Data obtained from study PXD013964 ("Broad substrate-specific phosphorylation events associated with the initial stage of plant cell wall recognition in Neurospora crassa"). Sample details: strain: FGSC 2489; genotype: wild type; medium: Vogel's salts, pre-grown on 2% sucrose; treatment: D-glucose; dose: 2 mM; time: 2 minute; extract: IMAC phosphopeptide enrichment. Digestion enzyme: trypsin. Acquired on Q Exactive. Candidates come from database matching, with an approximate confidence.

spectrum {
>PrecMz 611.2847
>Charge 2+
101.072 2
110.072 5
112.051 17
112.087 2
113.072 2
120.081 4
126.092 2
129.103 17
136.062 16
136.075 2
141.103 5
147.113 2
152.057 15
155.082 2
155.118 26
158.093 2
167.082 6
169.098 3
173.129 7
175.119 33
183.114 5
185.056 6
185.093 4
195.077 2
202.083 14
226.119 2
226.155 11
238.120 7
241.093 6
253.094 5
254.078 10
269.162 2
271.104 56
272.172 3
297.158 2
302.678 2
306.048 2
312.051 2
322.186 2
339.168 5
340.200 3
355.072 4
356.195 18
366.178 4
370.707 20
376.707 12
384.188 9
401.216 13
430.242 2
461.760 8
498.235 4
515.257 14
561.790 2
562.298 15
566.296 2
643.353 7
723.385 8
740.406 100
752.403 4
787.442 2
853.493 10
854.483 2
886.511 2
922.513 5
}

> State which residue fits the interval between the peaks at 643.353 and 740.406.
Gap: 97.053 | Match: proline (P) | Residue mass: 97.053

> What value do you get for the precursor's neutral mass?
Multiplying (m/z − 1.00728) by 2 gives a neutral mass of 1220.555 Da.

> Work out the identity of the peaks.
175.119: y1; 401.216: y3; 515.257: y4; 643.353: y5; 740.406: y6; 370.707: y6^2; 853.493: y7; 202.083: b2; 158.093: y1-NH3; 498.235: y4-NH3; 922.513: y8-H3PO4; 461.760: y8-H3PO4^2; 185.056: b2-NH3; 271.104: b3-H3PO4; 384.188: b4-H3PO4; 723.385: b7-H3PO4; 562.298: precursor-H3PO4^2; 226.155: PK internal; 340.200: PKN internal; 566.296: PKNPE internal; 112.087: imm R-NH3

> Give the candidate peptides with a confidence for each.
SNS(ph)IPKNPER
Estimated confidence: almost certain

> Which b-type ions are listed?
b2.

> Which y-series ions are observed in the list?
y1, y3, y4, y5, y6 and y7.